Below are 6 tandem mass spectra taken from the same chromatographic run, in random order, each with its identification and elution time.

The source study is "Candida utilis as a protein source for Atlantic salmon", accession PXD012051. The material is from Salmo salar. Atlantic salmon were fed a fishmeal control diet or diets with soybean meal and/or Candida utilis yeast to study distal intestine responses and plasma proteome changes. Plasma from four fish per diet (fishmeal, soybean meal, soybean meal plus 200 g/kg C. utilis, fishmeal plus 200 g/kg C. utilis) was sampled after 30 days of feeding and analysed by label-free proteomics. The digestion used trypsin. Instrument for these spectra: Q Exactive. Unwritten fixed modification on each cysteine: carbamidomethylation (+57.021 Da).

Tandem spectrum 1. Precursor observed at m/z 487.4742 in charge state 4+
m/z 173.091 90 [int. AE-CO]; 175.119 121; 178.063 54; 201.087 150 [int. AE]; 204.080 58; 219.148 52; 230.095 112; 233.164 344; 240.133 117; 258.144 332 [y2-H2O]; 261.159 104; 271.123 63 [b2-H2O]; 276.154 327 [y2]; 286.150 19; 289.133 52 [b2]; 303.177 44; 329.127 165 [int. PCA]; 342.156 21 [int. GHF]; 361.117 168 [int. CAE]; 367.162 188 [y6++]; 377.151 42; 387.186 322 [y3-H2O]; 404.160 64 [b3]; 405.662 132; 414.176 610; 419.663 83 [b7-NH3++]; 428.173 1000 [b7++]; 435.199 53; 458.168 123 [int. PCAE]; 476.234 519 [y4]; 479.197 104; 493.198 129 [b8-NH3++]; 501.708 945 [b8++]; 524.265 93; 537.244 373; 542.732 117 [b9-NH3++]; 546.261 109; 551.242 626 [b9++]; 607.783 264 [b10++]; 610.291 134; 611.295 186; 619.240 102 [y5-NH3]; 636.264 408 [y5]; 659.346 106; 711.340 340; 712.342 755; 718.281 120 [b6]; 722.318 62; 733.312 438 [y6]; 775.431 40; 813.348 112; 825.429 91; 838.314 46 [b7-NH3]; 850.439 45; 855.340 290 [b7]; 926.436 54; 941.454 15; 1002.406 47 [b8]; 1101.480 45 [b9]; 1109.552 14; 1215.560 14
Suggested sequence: CKDEQGHFVLPCAEEK
Confidence: 0.99
Could also be: nothing close
RT: 41.5 min

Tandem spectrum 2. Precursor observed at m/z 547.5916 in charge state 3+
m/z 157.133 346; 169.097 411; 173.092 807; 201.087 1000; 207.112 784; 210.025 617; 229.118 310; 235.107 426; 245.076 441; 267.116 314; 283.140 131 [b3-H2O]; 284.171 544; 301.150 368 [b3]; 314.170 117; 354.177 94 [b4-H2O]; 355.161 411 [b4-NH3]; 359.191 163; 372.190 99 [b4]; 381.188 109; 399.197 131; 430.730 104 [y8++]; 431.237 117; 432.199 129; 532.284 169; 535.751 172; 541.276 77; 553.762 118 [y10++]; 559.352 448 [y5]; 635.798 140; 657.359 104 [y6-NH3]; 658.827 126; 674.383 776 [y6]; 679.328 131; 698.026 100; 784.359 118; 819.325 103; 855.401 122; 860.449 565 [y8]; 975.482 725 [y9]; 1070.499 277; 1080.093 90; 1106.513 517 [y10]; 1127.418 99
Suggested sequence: NSVAYMDGEN(deam)GNLKK
Confidence: 0.95
Could also be: nothing close
RT: 37.7 min

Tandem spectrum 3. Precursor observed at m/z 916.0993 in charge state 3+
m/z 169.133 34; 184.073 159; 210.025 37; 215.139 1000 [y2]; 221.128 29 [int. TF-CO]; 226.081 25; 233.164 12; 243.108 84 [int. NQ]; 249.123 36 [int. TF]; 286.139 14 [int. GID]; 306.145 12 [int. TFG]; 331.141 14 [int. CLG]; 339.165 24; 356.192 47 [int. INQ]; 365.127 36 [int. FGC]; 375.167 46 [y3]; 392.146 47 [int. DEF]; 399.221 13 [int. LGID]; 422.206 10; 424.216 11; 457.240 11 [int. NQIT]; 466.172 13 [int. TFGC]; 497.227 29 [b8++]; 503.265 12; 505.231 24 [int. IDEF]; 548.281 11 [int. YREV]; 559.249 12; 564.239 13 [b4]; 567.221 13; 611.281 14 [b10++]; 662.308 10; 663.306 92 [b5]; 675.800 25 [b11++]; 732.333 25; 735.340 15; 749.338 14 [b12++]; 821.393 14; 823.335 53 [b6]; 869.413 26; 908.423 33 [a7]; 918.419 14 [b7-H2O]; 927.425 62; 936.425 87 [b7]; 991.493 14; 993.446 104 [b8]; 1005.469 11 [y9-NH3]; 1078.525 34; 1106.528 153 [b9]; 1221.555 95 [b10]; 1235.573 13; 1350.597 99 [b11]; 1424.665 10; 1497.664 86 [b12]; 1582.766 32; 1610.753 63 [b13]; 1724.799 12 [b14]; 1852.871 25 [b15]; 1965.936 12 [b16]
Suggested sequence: N(deam)YREVCLGIDEFINQITTFGCPV
Confidence: 0.95
Could also be: nothing close
RT: 163.9 min

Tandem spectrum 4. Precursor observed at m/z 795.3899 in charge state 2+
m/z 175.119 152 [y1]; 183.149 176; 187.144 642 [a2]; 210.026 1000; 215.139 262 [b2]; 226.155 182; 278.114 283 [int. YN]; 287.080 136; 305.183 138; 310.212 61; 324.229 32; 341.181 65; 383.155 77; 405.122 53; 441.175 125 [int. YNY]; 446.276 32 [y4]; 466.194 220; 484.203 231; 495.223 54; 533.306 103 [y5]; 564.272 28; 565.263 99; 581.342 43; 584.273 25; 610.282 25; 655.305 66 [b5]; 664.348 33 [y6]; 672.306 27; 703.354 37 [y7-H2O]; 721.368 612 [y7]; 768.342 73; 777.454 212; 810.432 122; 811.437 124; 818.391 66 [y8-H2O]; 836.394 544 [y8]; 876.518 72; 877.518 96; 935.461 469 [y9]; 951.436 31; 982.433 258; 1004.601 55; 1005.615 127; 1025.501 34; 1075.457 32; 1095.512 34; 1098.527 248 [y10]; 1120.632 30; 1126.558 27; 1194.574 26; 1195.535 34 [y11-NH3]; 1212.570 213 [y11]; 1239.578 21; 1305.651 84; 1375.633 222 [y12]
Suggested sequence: TIYNYVDGMSSALR
Confidence: 0.99
Could also be: nothing close
RT: 93.1 min

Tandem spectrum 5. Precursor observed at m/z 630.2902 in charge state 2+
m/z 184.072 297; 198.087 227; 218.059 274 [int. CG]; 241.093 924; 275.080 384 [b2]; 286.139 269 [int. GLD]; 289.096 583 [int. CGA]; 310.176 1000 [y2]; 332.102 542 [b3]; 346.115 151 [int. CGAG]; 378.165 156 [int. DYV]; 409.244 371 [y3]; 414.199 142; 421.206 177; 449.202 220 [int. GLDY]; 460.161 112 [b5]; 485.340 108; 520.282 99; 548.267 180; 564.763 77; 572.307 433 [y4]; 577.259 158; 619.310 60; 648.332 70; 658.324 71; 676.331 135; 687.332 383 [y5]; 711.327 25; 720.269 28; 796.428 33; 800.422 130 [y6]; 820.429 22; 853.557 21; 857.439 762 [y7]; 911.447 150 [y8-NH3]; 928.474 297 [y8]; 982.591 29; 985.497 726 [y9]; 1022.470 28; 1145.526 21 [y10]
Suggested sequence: (carb)-ACGAGLDYVYK
Confidence: 0.90
Could also be: nothing close
RT: 82.5 min

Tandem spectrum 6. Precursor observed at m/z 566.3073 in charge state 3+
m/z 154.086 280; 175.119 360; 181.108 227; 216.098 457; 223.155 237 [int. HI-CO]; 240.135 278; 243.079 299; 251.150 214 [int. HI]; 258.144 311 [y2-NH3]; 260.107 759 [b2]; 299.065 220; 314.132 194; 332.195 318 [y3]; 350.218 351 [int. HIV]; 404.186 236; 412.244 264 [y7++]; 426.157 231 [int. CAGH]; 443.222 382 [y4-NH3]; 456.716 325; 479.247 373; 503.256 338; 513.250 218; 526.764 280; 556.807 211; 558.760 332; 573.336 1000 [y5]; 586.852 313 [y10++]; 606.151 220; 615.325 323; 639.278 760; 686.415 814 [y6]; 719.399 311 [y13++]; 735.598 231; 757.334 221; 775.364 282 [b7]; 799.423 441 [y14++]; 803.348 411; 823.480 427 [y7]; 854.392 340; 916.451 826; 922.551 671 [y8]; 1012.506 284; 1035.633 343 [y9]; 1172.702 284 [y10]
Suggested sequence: VCAGHHIVHIIQGQK
Confidence: 0.99
Could also be: nothing close
RT: 26.3 min